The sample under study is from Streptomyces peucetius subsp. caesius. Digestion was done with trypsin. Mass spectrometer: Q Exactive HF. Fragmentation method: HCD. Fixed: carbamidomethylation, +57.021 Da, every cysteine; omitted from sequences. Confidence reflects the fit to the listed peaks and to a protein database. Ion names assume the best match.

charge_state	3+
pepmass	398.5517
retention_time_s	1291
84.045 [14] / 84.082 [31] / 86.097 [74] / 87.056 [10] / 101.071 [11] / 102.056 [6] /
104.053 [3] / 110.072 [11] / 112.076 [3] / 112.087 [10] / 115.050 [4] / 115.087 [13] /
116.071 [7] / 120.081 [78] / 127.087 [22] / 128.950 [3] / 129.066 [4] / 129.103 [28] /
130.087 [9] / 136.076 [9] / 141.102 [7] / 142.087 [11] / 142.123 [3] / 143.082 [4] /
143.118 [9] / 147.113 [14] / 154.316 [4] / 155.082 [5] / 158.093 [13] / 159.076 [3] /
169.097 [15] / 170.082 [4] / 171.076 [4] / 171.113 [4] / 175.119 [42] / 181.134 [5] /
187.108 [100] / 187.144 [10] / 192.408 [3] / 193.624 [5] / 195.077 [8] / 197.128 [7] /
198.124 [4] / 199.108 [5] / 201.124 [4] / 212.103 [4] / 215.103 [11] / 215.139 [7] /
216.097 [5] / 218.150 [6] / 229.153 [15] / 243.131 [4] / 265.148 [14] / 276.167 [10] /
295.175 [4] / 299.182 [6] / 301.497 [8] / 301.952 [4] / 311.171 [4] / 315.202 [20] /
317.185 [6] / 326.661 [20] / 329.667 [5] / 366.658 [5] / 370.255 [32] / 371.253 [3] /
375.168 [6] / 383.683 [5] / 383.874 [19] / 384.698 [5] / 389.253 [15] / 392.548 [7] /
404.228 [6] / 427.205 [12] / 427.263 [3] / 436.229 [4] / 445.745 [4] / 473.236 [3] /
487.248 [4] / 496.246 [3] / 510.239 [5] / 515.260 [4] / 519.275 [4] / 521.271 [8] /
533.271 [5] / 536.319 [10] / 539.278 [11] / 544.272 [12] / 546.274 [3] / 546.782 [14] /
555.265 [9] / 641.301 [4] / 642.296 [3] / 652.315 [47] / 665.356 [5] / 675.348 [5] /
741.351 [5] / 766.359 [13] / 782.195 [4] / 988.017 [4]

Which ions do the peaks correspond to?
- y1, 175.119
- y2, 276.167
- y3, 389.253
- y4, 536.319
- y5, 665.356
- b4^2+, 265.148
- b5^2+, 329.667
- y1-NH3, 158.093
- b5-NH3, 641.301
- prec-H2O^3+, 392.548
- E-H2O immonium, 84.045
- L/I immonium, 86.097
- E immonium, 102.056
- R-NH3 immonium, 112.087
- F immonium, 120.081

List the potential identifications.
TRRDEFITR (confident)

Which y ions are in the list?
y1, y2, y3, y4 and y5.

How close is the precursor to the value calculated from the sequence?
The mass error is +1.7 ppm, as the calculated m/z is 398.5510.

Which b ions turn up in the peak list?
b4 and b5.